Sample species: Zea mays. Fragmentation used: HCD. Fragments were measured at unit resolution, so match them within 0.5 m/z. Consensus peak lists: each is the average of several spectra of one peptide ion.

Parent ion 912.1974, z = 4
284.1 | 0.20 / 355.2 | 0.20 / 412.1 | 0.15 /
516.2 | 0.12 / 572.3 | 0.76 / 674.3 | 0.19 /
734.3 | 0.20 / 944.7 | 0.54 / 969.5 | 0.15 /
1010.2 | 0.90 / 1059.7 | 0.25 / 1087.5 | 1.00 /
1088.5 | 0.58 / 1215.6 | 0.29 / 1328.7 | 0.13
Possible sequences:
1) VWAETFYAMAENN[Deamidated]VMFEGILLKPSMVTPGAEAK	50%
2) VWAETFYAMAEN[Deamidated]NVMFEGILLKPSMVTPGAEAK	40%
Peak assignments (top candidate): {"572.3": "y6", "1087.5": "y11", "1215.6": "y12", "1328.7": "y13", "944.7": "y18++", "1010.2": "y19++", "1059.7": "y20++", "734.3": "b6", "1088.5": "y11 M+1"}